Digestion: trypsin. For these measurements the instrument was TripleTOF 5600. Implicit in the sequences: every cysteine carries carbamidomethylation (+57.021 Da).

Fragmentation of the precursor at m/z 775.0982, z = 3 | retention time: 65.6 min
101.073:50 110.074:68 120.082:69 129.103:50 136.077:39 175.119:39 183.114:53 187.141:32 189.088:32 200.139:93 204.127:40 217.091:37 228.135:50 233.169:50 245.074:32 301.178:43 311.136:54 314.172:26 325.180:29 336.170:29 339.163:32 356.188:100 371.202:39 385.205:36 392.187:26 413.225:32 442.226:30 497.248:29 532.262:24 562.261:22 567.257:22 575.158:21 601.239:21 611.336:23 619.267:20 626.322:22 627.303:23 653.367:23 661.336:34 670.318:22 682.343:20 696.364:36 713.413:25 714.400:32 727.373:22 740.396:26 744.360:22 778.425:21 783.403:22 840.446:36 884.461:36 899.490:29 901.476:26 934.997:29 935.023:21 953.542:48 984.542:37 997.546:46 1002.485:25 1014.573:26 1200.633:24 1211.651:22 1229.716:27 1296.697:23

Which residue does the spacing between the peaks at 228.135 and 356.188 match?
The spacing of 128.053 matches glutamine (Q), whose residue mass is 128.059.

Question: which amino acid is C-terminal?
Arginine, written R.

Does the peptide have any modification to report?
No reportable modification.

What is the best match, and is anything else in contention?
NLQVALEQAQTILTSPEVGRR (confidence 99%)

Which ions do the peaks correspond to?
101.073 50 none
110.074 68 none
120.082 69 none
129.103 50 none
136.077 39 none
175.119 39 y1
183.114 53 none
187.141 32 none
189.088 32 none
200.139 93 a2
204.127 40 none
217.091 37 none
228.135 50 b2
233.169 50 none
245.074 32 none
301.178 43 none
311.136 54 none
314.172 26 int ALE
325.180 29 none
336.170 29 none
339.163 32 b3-NH3
356.188 100 b3
371.202 39 none
385.205 36 none
392.187 26 none
413.225 32 none
442.226 30 int ALEQ
497.248 29 none
532.262 24 none
562.261 22 none
567.257 22 none
575.158 21 none
601.239 21 none
611.336 23 none
619.267 20 none
626.322 22 none
627.303 23 none
653.367 23 none
661.336 34 none
670.318 22 none
682.343 20 none
696.364 36 none
713.413 25 y6
714.400 32 y13 2+
727.373 22 none
740.396 26 none
744.360 22 none
778.425 21 y14 2+
783.403 22 y7-NH3
840.446 36 none
884.461 36 y8-NH3
899.490 29 y16 2+
901.476 26 y8
934.997 29 none
935.023 21 y17 2+
953.542 48 none
984.542 37 y18 2+
997.546 46 y9-NH3
1002.485 25 none
1014.573 26 y9
1200.633 24 none
1211.651 22 y11-NH3
1229.716 27 none
1296.697 23 none

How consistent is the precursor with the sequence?
The mass error is +3.1 ppm, as the calculated m/z is 775.0958.

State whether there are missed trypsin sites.
1 (after R20).